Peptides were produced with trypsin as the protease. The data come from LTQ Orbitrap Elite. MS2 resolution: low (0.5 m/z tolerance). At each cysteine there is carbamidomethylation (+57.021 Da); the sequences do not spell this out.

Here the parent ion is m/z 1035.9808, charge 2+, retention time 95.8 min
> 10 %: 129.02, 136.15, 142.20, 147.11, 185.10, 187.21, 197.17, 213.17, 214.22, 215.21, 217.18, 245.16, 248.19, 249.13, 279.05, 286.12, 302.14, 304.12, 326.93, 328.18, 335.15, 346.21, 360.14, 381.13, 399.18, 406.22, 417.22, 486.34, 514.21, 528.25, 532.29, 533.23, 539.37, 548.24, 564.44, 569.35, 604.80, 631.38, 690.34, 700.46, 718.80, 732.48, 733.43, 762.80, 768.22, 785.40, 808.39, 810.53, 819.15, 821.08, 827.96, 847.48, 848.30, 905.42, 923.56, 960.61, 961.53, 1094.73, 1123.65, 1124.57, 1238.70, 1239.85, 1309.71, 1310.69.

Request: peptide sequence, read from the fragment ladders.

With a charge of 2+, the precursor at m/z 1035.9808 amounts to 2069.947 Da as a neutral molecule.

y series, reading in from the C-terminus, initial value water plus a proton (19.018):
y1 147.11: +128.09 = K/Q
y2 248.19: +101.08 = T
y3 335.15: +86.96 = S
y4 406.22: +71.07 = A
y5 569.35: +163.13 = Y
y6 732.48: +163.13 = Y
y7 847.48: +115.00 = D
y8 960.61: +113.13 = L/I
y9 1123.65: +163.04 = Y
y10 1238.70: +115.05 = D
y11 1309.71: +71.01 = A
Final y -> MH+: 761.24 = a gap that this step does not resolve

The b ladder begins at 1.007 (a proton) and is read from the N-terminus:
b2 215.21: +214.20 = a mass that would fit D + V, or L/I + T
b3 302.14: +86.93 = S
b4 417.22: +115.08 = D
b5 514.21: +96.99 = P

Across the two ladders, b 514.21 to the complement of y 1309.71: 248.04 = a mass that would fit F + T, or M(+15.99) + T

That gives [214.20 Da]SDP[248.04 Da]ADYLDYYAST(K/Q); these steps do not settle the rest. Any L could be I.

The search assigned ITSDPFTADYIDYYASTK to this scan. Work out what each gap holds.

- IT: calculated 214.132, observed 214.20
- FT: calculated 248.116, observed 248.04
Total: 2069.947 Da calculated, 2069.947 Da from the precursor.

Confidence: 99%
What each peak is:
| m/z | ion |
|---|---|
| 147.11 | y1 |
| 248.19 | y2 |
| 335.15 | y3 |
| 406.22 | y4 |
| 569.35 | y5 |
| 732.48 | y6 |
| 847.48 | y7 |
| 960.61 | y8 |
| 1123.65 | y9 |
| 1238.70 | y10 |
| 1309.71 | y11 |
| 827.96 | y14^2 |
| 215.21 | b2 |
| 302.14 | b3 |
| 417.22 | b4 |
| 514.21 | b5 |
| 197.17 | b2-18 |
| 399.18 | b4-18 |
| 187.21 | a2 |
| 486.34 | a5 |
| 136.15 | imm Y |
| 733.43 | y6 isotope |
| 848.30 | y7 isotope |
| 961.53 | y8 isotope |
| 1124.57 | y9 isotope |
| 1239.85 | y10 isotope |
| 1310.69 | y11 isotope |